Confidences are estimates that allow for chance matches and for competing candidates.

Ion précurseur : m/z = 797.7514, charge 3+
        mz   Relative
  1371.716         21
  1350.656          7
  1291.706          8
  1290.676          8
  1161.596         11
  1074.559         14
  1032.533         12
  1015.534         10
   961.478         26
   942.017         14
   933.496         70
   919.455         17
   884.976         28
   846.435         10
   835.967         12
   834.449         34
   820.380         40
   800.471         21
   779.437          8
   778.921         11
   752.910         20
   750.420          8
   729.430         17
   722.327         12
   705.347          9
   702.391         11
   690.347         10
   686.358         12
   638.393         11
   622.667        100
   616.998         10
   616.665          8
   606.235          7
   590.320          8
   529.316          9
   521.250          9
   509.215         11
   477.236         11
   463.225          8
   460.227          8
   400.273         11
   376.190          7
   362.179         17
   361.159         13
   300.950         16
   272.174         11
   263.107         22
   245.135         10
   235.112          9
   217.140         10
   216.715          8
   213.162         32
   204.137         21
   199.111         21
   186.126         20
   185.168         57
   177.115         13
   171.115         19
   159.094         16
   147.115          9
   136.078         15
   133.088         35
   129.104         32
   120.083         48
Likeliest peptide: FDVM(+15.99)NVIGKPLELVDDLTGN(+0.98)GK
Match confidence: 98%
Modifications: oxidation on M4 and deamidation on N20
Theoretical neutral mass: 2390.2039 Da
Species: Carnobacterium divergens
Measured neutral mass: 2390.232 Da
Residues the ladder does not order: F1-D2, N5-V6, P10-L11, G19-N20
Assignments:
120.08 → immonium F
129.10 → y(1)-H2O+
147.12 → y(1)+
186.13 → y(2)-H2O+
204.14 → y(2)+
235.11 → a(2)+
263.11 → b(2)+
361.16 → internal VM(+15.99)N
362.18 → b(3)+
376.19 → y(4)+
460.23 → y(9)++
477.24 → y(5)+
509.22 → b(4)+
590.32 → y(6)+
606.24 → b(5)-NH3+
686.36 → y(13)++
705.35 → y(7)+
722.33 → b(6)+
750.42 → y(14)++
778.92 → y(15)++
820.38 → y(8)+
919.46 → y(9)+
933.50 → y(18)-NH3++
942.02 → y(18)++
1015.53 → y(19)++
1032.53 → y(10)+
1161.60 → y(11)+
1371.72 → y(13)+

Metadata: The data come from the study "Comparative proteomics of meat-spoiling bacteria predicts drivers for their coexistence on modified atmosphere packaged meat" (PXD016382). Experimental condition: material: bacterial cells; medium: meat simulation medium; time: exponential growth phase. For digestion, trypsin was used. MS/MS on Q Exactive HF-X, fragmentation by HCD.